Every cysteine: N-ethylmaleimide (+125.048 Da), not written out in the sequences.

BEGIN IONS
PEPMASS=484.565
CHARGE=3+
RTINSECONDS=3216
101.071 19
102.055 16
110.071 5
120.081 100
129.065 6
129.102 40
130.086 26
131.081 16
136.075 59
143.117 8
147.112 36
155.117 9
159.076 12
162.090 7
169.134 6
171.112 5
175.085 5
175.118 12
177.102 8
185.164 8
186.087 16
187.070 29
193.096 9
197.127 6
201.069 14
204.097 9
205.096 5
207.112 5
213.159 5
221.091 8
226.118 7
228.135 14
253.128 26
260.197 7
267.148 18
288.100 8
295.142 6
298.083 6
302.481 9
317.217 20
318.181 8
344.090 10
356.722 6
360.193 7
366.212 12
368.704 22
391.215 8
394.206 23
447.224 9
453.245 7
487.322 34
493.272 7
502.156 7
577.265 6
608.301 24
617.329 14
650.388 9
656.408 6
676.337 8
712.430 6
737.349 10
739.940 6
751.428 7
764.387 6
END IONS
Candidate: ASCDAQTYGIGLK
Reliability: 99%
Mods: only the fixed ones
Formula: C62H98N16O22S
Intensity explained: 34%
Source protein: Electron transfer flavoprotein-ubiquinone oxidoreductase, mitochondrial (Etfdh, Q6UPE1)
Organism: Rattus norvegicus
Neutral mass: 1450.673 Da
Residues the ladder does not order: A1-S2, C3-D4, A5-Q6, G9-I10
Fragment ions:
136.075 → imm. Y
129.102 → y1-H2O
147.112 → y1
487.322 → y5
130.086 → y1-NH3
317.217 → y3
101.071 → imm. Q
131.081 → a2
228.135 → internal GIG
159.076 → b2
650.388 → y6
751.428 → y7
260.197 → y2
502.156 → b4

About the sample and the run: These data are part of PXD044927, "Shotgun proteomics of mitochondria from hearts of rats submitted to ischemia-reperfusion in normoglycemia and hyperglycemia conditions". Material from Rattus norvegicus was analysed. Study of how hyperglycemia affects heart sensitivity to ischemia-reperfusion. Isolated rat hearts were perfused ex vivo with normoglycemic or hyperglycemic Krebs-Henseleit buffer and submitted to ischemia-reperfusion, and cardiac mitochondria were analysed by label-free shotgun proteomics. Experimental condition: material: cardiac mitochondria; treatment: ex vivo ischemia-reperfusion; medium: hyperglycemic Krebs-Henseleit buffer. Enzymatic digestion was performed using trypsin. Instrument | Q Exactive HF.